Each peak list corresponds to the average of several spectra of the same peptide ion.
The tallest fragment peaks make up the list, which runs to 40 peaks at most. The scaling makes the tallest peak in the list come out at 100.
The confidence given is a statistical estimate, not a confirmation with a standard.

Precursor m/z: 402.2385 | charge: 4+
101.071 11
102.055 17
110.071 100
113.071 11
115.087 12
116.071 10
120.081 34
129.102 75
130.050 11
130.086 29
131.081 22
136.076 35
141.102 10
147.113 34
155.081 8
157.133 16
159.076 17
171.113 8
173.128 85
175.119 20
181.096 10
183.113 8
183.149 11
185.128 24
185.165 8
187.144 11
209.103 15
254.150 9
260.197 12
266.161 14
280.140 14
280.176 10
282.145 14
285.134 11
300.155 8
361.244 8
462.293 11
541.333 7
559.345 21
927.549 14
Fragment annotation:
147.113	y1
260.197	y2
361.244	y3
462.293	y4
559.345	y5
280.176	y5++
927.549	y9
159.076	b2
129.102	y1-H2O
130.086	y1-NH3
541.333	y5-H2O
254.150	b3-H2O
131.081	a2
280.140	AAH internal
282.145	PTT-H2O internal
300.155	PTT internal
110.071	immonium H
Best candidate: ASLAAHKPLSAPTTLK (confidence 90%)
Share of listed intensity explained: 50% | Source protein: Protein-glutamate methylesterase/protein-glutamine glutaminase (cheB, P07330) | Protein positions: 133-148 | Species: Escherichia coli | Order not shown by the fragments: A1-S2, L3-K7, P8-A11

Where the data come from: The biological material was derived from Escherichia coli. How were the ions fragmented? By HCD.